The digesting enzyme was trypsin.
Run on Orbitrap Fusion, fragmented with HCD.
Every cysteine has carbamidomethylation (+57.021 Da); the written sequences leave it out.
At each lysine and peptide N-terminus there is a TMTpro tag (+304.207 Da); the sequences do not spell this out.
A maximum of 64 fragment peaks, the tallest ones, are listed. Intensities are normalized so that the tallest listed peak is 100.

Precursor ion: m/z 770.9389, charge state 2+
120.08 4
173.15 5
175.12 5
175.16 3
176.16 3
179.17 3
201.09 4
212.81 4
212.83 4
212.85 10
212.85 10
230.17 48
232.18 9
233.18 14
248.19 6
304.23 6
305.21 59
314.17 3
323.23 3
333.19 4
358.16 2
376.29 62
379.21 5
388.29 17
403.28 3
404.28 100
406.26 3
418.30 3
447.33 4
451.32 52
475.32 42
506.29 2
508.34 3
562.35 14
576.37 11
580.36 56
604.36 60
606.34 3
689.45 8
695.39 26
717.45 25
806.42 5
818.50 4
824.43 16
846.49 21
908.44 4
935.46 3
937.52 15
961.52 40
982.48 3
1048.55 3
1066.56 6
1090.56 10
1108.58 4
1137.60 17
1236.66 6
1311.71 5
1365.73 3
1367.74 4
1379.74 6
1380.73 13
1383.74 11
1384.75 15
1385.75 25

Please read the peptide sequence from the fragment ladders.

With a charge of 2+, the precursor at m/z 770.9389 amounts to 1539.863 Da as a neutral molecule.

Stepping through the y ions from the C-terminus, beginning from water plus a proton (19.018):
y1 451.32: +432.30 = K(+304.21)
y2 580.36: +129.04 = E
y3 695.39: +115.03 = D
y4 824.43: +129.04 = E
y5 937.52: +113.09 = L/I
y6 1066.56: +129.04 = E
y7 1137.60: +71.04 = A
The whole peptide (MH+) lies 403.27 above the last y ion, matching V with the terminal +304.21

From a start of one proton (1.007), the b ions read from the N-terminal end:
b1 404.28: +403.27 = V with the terminal +304.21
b2 475.32: +71.04 = A
b3 604.36: +129.04 = E
b4 717.45: +113.09 = L/I
b5 846.49: +129.04 = E
b6 961.52: +115.03 = D
b7 1090.56: +129.04 = E
What remains between the final b ion and the whole peptide (MH+, less water)? 432.30 = K(+304.21)

VAELEDEK, calculated mass 1539.864 Da, is the peptide that was matched. The ladders do not distinguish L from I.

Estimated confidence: confident, 99%
Peak annotations: 201.09 is int AE | 305.21 is tag ion | 314.17 is int AEL | 358.16 is int LED | 376.29 is a1 | 404.28 is b1 | 447.33 is a2 | 451.32 is y1 | 475.32 is b2 | 562.35 is y2-H2O | 576.37 is a3 | 580.36 is y2 | 604.36 is b3 | 689.45 is a4 | 695.39 is y3 | 717.45 is b4 | 806.42 is y4-H2O | 818.50 is a5 | 824.43 is y4 | 846.49 is b5 | 937.52 is y5 | 961.52 is b6 | 1048.55 is y6-H2O | 1066.56 is y6 | 1090.56 is b7 | 1137.60 is y7